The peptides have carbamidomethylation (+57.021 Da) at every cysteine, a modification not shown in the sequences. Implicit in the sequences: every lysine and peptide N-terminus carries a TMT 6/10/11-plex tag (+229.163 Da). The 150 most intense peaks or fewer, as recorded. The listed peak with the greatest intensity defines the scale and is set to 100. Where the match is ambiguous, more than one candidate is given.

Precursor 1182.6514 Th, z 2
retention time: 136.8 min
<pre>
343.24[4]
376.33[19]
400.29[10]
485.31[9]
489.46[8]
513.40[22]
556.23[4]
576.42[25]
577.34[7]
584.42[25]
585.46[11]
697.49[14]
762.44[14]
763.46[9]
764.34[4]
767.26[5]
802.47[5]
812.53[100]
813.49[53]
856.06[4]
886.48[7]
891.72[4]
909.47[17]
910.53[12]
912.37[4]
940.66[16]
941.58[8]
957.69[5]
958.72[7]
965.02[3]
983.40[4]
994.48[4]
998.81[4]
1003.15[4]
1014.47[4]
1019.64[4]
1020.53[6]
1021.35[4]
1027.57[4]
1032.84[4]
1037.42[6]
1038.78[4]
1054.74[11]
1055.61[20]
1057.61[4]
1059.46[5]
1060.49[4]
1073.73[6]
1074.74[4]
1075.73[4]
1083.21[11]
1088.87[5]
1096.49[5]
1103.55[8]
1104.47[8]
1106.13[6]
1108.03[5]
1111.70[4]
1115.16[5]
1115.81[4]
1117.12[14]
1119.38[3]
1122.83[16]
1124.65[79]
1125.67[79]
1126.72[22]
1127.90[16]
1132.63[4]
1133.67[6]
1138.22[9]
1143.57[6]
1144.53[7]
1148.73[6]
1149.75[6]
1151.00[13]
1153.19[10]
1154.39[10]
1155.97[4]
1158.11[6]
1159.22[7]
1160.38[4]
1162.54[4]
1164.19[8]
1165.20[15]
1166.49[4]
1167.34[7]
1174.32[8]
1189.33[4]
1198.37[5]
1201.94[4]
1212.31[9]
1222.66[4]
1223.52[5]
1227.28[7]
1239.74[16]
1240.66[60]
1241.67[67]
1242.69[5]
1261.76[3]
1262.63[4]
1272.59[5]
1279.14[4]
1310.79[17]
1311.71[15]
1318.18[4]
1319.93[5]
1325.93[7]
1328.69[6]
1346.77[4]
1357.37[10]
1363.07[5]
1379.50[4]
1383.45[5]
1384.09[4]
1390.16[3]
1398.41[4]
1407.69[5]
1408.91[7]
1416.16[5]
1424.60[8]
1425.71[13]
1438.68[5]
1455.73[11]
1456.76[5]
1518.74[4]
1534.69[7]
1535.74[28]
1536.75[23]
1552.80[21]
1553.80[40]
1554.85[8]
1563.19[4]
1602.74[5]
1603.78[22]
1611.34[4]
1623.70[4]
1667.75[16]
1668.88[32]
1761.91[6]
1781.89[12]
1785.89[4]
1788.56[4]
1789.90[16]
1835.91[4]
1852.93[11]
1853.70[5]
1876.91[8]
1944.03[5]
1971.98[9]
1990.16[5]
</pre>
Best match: LGLALDQNADSQFWSLK, 0.99
Modifications: only the fixed ones | Calculated monoisotopic mass: 2363.2891 Da | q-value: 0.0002 | Source protein: Beta/gamma crystallin domain-containing protein 1 (CRYBG1, Q9Y4K1) | Protein's organism: Homo sapiens | Precursor neutral mass: 2363.288 Da | Order taken from the database: S11-Q12
Matched peaks: 343.24: b1; 376.33: y1; 400.29: b2; 485.31: a3; 489.46: y2; 513.40: b3; 576.42: y3; 577.34: y3 isotope; 584.42: b4; 585.46: b4 isotope; 697.49: b5; 762.44: y4; 812.53: b6; 813.49: b6 isotope; 909.47: y5; 910.53: y5 isotope; 940.66: b7; 941.58: b7 isotope; 1019.64: y6-H2O; 1054.74: b8; 1124.65: y7; 1239.74: y8; 1240.66: b10; 1310.79: y9; 1311.71: y9 isotope; 1407.69: y10-NH3; 1438.68: b12-NH3; 1455.73: b12; 1456.76: b12 isotope; 1535.74: y11-NH3; 1536.75: y11-NH3 isotope; 1552.80: y11; 1667.75: y12; 1971.98: b16-NH3

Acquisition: The sample analysed here came from Homo sapiens. Sample details: fraction: 2. The proteins had been digested by trypsin. The peptide ions were fragmented by CID; the mass spectrometer was Orbitrap Fusion Lumos. The fragment scans are low resolution (about ±0.5 m/z).